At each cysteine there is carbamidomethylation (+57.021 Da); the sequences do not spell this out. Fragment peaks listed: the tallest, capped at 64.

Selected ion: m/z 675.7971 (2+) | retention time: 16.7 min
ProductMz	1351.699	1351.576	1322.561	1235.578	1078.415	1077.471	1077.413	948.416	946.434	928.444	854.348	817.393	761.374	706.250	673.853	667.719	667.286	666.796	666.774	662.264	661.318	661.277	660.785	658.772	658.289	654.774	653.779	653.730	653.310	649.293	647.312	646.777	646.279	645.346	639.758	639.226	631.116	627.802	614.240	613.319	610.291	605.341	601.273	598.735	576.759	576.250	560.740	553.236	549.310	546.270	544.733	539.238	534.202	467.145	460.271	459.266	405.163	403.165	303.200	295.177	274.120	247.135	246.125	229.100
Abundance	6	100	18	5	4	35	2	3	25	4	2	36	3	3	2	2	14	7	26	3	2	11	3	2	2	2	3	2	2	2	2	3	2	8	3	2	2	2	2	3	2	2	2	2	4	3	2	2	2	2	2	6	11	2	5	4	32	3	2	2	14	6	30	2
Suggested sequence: CLMEGDWNAVR
Est. probability: 99%
Chemical formula: C56H87N17O18S2
Precursor mass error: -4.4 ppm
Matched intensity: 45%
Bond coverage: 6 of 10
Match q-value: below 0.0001
Protein match: GDP-L-fucose synthase (fcl, B2URI8)
Location: 194-204
Stretches of unproven order: C1-L2, G5-D6, N8-A9, V10-R11
Ion assignments:
a2	246.125
b2	274.120
b3	405.163
y4	459.266
b4	534.202
y9²⁺	539.238
y5	645.346
prec-H2O²⁺	666.796
prec-NH3²⁺	667.286
b6	706.250
y7	817.393
y8	946.434
b9	1077.413
y9	1077.471

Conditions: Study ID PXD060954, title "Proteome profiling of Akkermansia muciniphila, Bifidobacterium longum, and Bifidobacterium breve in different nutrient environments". Derived from Akkermansia muciniphila ATCC BAA-835. Sample conditions: strain: ATCC BAA-835; treatment: monoculture; medium: BHI base medium; material: cell pellet; time: 24 h. Proteins were proteolysed with trypsin. The instrument in this experiment was timsTOF Pro.